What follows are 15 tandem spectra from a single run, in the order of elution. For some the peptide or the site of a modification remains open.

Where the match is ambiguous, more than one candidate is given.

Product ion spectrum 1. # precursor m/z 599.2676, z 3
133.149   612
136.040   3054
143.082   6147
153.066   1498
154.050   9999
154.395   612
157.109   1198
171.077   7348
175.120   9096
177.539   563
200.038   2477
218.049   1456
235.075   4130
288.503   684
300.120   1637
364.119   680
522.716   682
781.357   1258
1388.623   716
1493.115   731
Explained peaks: 175.12 = y1+; 171.08 = b2-CH4SO+; 235.08 = b2+; 300.12 = b3-CH4SO+; 781.36 = y12++; 157.11 = y1-H2O+; 364.12 = b3+
Interpretation: SM(ox)EETDEEREVNRR 0.60

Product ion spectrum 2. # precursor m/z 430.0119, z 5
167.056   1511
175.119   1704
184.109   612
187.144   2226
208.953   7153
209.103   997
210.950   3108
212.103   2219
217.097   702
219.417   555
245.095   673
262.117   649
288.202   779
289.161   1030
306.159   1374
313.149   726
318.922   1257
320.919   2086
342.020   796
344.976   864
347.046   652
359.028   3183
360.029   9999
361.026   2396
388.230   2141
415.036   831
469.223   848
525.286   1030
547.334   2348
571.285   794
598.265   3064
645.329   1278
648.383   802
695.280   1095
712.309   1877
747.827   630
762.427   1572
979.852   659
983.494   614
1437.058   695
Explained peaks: 388.23 = y3+; 175.12 = y1+; 525.29 = y4+; 289.16 = y2+; 983.49 = y8+
Interpretation: YKQDYEAHKESELHVNR 0.90
Modified residues: none
Elemental formula: C93H140N28O31
Mass error: -0.4 ppm
Protein match: C2H2-type domain-containing protein (LtaPh_2903700, A0A640KKP7)

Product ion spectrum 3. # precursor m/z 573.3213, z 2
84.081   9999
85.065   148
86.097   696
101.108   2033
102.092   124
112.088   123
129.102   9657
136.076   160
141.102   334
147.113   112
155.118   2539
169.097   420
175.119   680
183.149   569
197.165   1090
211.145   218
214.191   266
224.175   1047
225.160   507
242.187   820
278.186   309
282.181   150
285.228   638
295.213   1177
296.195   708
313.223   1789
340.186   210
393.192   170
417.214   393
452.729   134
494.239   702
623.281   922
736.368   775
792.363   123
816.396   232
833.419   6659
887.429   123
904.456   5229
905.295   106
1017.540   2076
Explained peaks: 84.08 = immonium K-NH3; 833.42 = y7+; 904.46 = y8+; 1017.54 = y9+; 101.11 = a1+; 313.22 = b3+; 295.21 = b3-H2O+; 224.18 = b2-H2O+; 623.28 = y5+; 242.19 = b2+; 736.37 = y6+; 296.20 = b3-NH3+; 494.24 = y4+; 86.10 = immonium L/I; 175.12 = y1+; 285.23 = a3+; 183.15 = internal PI-CO; 225.16 = b2-NH3+; 169.10 = internal AP; 417.21 = y7++; 141.10 = internal AP-CO; 214.19 = a2+; 816.40 = y7-NH3+; 211.15 = internal PI; 340.19 = internal PIE; 393.19 = y3+; 282.18 = internal LAP; 452.73 = y8++; 112.09 = immonium R-NH3; 887.43 = y8-NH3+
Interpretation: KLAPIETSMR 0.99
Modified residues: none
Elemental formula: C49H88N14O15S
Mass error: +0.5 ppm
Protein match: Small ribosomal subunit protein mS41 (LtaPh_3306500, A0A640KQY2)

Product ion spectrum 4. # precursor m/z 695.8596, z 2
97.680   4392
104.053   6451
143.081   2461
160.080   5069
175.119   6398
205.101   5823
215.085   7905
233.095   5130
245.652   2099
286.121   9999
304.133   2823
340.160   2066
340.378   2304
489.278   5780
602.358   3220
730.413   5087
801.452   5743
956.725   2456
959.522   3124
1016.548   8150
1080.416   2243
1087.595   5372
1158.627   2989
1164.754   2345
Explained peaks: 286.12 = b3-H2O+; 1016.55 = y10+; 215.09 = b2-H2O+; 104.05 = immonium M; 175.12 = y1+; 205.10 = a2+; 489.28 = y4+; 801.45 = y7+; 1087.60 = y11+; 233.10 = b2+; 730.41 = y6+; 602.36 = y5+; 959.52 = y9+; 1158.63 = y12+; 304.13 = b3+; 143.08 = internal AA
Interpretation: MTAAGSAAQLSQVR 0.99
Modified residues: none
Elemental formula: C56H99N19O20S
Mass error: +0.9 ppm
Protein match: Uncharacterized protein (LtaPh_1812100, A0A640KK55)

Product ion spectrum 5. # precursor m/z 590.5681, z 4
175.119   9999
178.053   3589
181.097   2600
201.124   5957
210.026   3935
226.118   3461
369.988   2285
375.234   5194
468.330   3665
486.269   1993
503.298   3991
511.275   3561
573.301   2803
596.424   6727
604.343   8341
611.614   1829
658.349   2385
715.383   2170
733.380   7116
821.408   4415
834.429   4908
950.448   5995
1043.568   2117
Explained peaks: 175.12 = y1+; 604.34 = y5+; 733.38 = y6+; 201.12 = a2+; 375.23 = y3+; 834.43 = y7+; 503.30 = y4+; 715.38 = y6-H2O+; 486.27 = y4-NH3+
Interpretation: DISGRRPGNFIKSPTETQSLR 0.90
Modified residues: none
Elemental formula: C100H167N33O33
Mass error: +1.2 ppm
Protein match: Uncharacterized protein (LtaPh_1612200, A0A640KCQ4)
Probably co-isolated: RVVLKPQEYFAQHR, charge 3, m/z 591.00; its peaks: 468.33 = b4+; 511.28 = y4+; 596.42 = b5+; 821.41 = y6+; 950.45 = y7+

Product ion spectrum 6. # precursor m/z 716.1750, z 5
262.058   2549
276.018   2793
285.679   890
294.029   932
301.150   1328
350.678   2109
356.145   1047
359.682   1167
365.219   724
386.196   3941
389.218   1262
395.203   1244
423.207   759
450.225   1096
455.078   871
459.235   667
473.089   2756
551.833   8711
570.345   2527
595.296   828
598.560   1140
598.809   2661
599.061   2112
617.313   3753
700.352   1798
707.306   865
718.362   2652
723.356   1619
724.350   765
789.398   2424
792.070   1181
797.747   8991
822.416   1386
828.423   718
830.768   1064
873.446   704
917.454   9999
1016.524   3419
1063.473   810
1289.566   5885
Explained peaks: 797.75 = y21+++; 551.83 = y10++; 617.31 = internal PPPPPM; 570.35 = y5+; 301.15 = internal TAQ; 389.22 = internal PPPP; 830.77 = y22+++; 356.15 = internal PEE; 285.68 = y5++; 595.30 = internal PPPMTA; 423.21 = internal PPPM; 365.22 = b4+; 873.45 = y23+++
Interpretation: VAPPPPPMTAQVPEETYATRPEDPKVAHPAARR 0.60

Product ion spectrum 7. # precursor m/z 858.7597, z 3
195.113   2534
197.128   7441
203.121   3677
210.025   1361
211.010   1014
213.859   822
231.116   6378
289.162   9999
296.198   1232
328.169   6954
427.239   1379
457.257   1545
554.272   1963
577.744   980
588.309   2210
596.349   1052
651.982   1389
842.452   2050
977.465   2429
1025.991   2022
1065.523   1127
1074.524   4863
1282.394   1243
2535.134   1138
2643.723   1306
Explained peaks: 289.16 = y2+; 197.13 = internal PV; 328.17 = b3+; 231.12 = b2+; 1074.52 = y20++; 203.12 = a2+; 195.11 = internal PP; 977.47 = y18++; 588.31 = y5+; 1025.99 = y19++; 427.24 = b4+; 1065.52 = y20-H2O++
Interpretation: VMPVPPPPPATTASEQRDDLADNR 0.90
Modified residues: none
Elemental formula: C109H176N32O38S
Mass error: +1.1 ppm
Protein match: Uncharacterized protein (LtaPh_3634500, A0A640KUI5)

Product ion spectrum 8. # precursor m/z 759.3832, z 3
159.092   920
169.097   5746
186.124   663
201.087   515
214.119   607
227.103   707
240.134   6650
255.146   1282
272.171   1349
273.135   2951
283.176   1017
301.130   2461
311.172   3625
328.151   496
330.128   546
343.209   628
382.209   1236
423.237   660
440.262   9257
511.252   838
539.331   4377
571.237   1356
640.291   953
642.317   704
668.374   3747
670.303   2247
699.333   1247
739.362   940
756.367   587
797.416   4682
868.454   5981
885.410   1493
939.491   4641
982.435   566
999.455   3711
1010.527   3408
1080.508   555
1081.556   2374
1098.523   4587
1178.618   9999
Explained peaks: 1178.62 = y12+; 440.26 = y4+; 240.13 = internal PAA; 868.45 = y8+; 169.10 = internal PA; 797.42 = y7+; 939.49 = y9+; 1098.52 = b9+; 539.33 = y5+; 668.37 = y6+; 999.46 = b8+; 311.17 = internal NVP; 1010.53 = y10+; 273.14 = a2+; 301.13 = b2+; 1081.56 = y11+; 670.30 = internal PETENV; 885.41 = b7+; 571.24 = internal PETEN; 272.17 = y2+; 255.15 = y2-NH3+; 382.21 = internal NVPA; 159.09 = immonium W; 511.25 = internal PAAAAE; 227.10 = internal PE; 186.12 = internal NV-CO; 423.24 = y4-NH3+; 343.21 = y3+; 214.12 = internal NV; 756.37 = b6+; 982.44 = b8-NH3+; 1080.51 = b9-H2O+; 330.13 = internal AEE; 201.09 = internal AE; 328.15 = internal PET
Interpretation: NWKPETENVPAAAAEEVPAPR 0.99
Modified residues: none
Elemental formula: C100H154N28O33
Mass error: +2.0 ppm
Protein match: Dihydrolipoamide acetyltransferase component of pyruvate dehydrogenase complex (LtaPh_3627200, A0A640KUM4)

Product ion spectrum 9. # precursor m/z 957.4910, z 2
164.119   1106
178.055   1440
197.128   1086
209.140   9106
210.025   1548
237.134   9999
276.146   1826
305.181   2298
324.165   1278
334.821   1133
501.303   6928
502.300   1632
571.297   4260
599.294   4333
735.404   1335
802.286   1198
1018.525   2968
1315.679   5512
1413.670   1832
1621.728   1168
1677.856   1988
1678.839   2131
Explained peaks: 237.13 = b2+; 209.14 = a2+; 501.30 = y5+; 1315.68 = y13+; 599.29 = b6+; 571.30 = a6+; 1018.53 = y10+; 305.18 = y3+; 1677.86 = y17+; 1413.67 = b14+; 735.40 = y7+; 324.17 = b3+; 197.13 = internal PV
Interpretation: HVSAGFPVTPDAYAPVGTK 0.90
Modified residues: none
Elemental formula: C88H132N22O26
Mass error: -0.5 ppm
Protein match: Large ribosomal subunit protein uL3m (LtaPh_2900300, A0A640KS05)

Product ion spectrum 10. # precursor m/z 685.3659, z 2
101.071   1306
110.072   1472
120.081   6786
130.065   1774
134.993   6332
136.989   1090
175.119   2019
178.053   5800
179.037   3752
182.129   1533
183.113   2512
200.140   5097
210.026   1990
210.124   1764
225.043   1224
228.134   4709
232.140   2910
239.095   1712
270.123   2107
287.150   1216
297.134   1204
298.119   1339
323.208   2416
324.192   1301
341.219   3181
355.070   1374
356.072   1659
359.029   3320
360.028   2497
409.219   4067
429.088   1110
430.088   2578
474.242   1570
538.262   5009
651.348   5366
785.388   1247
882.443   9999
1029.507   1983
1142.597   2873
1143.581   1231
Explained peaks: 882.44 = y8+; 120.08 = immonium F; 200.14 = a2+; 228.13 = b2+; 341.22 = b3+; 232.14 = y2+; 1142.60 = y10+; 323.21 = b3-H2O+; 175.12 = y1+; 1029.51 = y9+; 210.12 = b2-H2O+; 101.07 = a1+; 324.19 = b3-NH3+; 785.39 = y7+
Interpretation: QVLFPPNNLDGR 0.99
Modified residues: none
Elemental formula: C61H96N18O18
Mass error: +1.6 ppm
Protein match: Uncharacterized protein (LtaPh_3120600, A0A640KP81)

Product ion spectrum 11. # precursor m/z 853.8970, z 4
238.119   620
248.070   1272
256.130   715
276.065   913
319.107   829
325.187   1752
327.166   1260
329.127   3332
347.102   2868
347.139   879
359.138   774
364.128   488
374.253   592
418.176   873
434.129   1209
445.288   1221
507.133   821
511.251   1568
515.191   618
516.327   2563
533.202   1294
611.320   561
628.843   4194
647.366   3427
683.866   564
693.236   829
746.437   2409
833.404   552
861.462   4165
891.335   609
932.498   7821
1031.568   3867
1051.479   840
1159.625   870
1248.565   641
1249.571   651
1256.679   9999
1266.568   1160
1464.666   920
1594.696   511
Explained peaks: 1256.68 = y12+; 932.50 = y9+; 628.84 = y12++; 861.46 = y8+; 1031.57 = y10+; 647.37 = y6+; 329.13 = b3-H2O+; 347.10 = internal C(cam)AD; 516.33 = y5+; 746.44 = y7+; 325.19 = internal PQV; 511.25 = internal PQVAD; 533.20 = b5+; 248.07 = internal SC(cam); 445.29 = y4+; 276.07 = internal DC(cam); 347.14 = b3+; 418.18 = b4+; 1159.63 = y11+; 319.11 = internal SC(cam)A; 693.24 = b6+; 507.13 = internal C(cam)ADC(cam); 359.14 = internal C(cam)PT; 515.19 = b5-H2O+; 891.34 = b8+; 374.25 = y3+; 683.87 = y13-H2O++; 1594.70 = b14+
Interpretation: VSC(cam)ADC(cam)PTPYSKDIEM(ox)ASQPQVADVMAAAKR 0.99
Modified residues: carbamidomethylation on C3, carbamidomethylation on C6 and oxidation on M16
Elemental formula: C141H230N40O50S4
Mass error: +0.6 ppm
Protein match: Pyruvate dehydrogenase E1 component subunit beta (LtaPh_2518000, A0A640KP99)

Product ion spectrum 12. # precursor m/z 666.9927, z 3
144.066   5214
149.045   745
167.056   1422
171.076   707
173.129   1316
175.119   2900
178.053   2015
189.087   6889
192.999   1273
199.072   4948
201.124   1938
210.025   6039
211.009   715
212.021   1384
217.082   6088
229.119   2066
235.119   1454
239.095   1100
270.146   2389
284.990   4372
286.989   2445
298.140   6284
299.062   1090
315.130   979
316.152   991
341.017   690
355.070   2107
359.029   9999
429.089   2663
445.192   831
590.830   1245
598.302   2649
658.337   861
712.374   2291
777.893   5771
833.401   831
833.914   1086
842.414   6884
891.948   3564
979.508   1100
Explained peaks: 189.09 = a2+; 842.41 = y13++; 298.14 = b3-H2O+; 217.08 = b2+; 777.89 = y12++; 199.07 = b2-H2O+; 891.95 = y14++; 175.12 = y1+; 598.30 = y4+; 712.37 = y11++; 229.12 = internal VE; 201.12 = internal TV; 173.13 = internal TV-CO; 590.83 = y9++; 979.51 = y7-NH3+; 316.15 = b3+; 315.13 = internal NEA; 445.19 = b4+; 833.40 = y13-H2O++
Interpretation: DTVEMNEAILREPYYR 0.90
Modified residues: none
Elemental formula: C87H135N23O29S
Mass error: +2.3 ppm
Protein match: Uncharacterized protein (LtaPh_0508800, A0A640K953)

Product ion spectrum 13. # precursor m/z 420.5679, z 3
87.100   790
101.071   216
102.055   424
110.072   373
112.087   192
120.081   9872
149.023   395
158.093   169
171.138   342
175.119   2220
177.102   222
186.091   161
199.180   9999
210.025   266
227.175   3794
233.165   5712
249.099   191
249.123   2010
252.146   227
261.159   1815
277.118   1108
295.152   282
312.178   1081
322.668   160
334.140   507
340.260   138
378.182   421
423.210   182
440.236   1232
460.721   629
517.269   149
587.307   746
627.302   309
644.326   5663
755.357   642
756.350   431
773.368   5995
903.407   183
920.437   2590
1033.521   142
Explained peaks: 199.18 = a2+; 120.08 = immonium F; 773.37 = y6+; 233.17 = internal LF-CO; 644.33 = y5+; 227.18 = b2+; 920.44 = y7+; 175.12 = y1+; 249.12 = internal FE-CO; 261.16 = internal LF; 440.24 = y3+; 277.12 = internal FE; 312.18 = y2+; 587.31 = y4+; 755.36 = y6-H2O+; 460.72 = y7++; 334.14 = internal FEG; 102.06 = immonium E; 378.18 = y6-H2O++; 110.07 = immonium H; 627.30 = y5-NH3+; 295.15 = y2-NH3+; 101.07 = immonium Q; 112.09 = immonium R-NH3; 903.41 = y7-NH3+; 423.21 = y3-NH3+; 158.09 = y1-NH3+; 322.67 = y5++; 517.27 = y8++; 1033.52 = y8+; 340.26 = b3+
Interpretation: LLLFEGFQHR 0.99
Modified residues: none
Elemental formula: C60H90N16O14
Mass error: -0.3 ppm
Protein match: Uncharacterized protein (LtaPh_2719700, A0A640KKQ5)

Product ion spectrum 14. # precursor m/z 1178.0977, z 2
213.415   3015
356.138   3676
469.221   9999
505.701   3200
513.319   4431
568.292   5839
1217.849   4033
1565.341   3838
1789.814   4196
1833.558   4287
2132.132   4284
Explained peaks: 469.22 = b4+; 568.29 = b5+; 513.32 = y4+; 356.14 = b3+
Interpretation: MSHLVKWDYEPEEVVPQLR 0.60

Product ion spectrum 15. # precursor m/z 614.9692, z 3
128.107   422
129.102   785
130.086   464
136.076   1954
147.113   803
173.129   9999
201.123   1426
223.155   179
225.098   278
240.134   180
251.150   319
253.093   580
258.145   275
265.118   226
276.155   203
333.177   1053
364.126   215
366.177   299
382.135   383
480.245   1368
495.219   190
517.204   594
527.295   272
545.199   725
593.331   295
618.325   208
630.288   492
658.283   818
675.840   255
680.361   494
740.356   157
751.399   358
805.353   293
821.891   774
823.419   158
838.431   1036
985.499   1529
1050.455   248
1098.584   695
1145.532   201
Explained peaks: 173.13 = a2+; 136.08 = immonium Y; 985.50 = y9+; 201.12 = b2+; 480.25 = y4+; 333.18 = y3+; 838.43 = y8+; 147.11 = y1+; 129.10 = y1-H2O+; 821.89 = y14++; 545.20 = internal YEDH; 1098.58 = y10+; 253.09 = internal DH; 680.36 = y6+; 130.09 = y1-NH3+; 382.14 = internal EDH; 751.40 = y7+; 251.15 = internal HL; 366.18 = internal DHL; 593.33 = y5+; 225.10 = internal DH-CO; 258.15 = y2-H2O+; 675.84 = y12++; 364.13 = internal EDH-H2O; 618.33 = y11++; 276.16 = y2+; 1145.53 = b10-H2O+; 495.22 = internal EDHL; 223.16 = internal HL-CO; 740.36 = y13++
Interpretation: SLYEDHLFSASIFGEK 0.99
Modified residues: none
Elemental formula: C85H123N19O27
Mass error: +1.2 ppm
Protein match: Uncharacterized protein (LtaPh_1706900, A0A640KEJ8)

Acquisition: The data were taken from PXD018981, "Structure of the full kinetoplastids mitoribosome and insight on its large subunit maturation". Species in the dataset: Leishmania tarentolae and Trypanosoma cruzi cruzi. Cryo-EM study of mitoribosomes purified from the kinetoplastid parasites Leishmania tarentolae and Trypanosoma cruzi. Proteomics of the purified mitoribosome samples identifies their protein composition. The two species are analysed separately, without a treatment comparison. Digestion enzyme: trypsin. Measured on Q Exactive.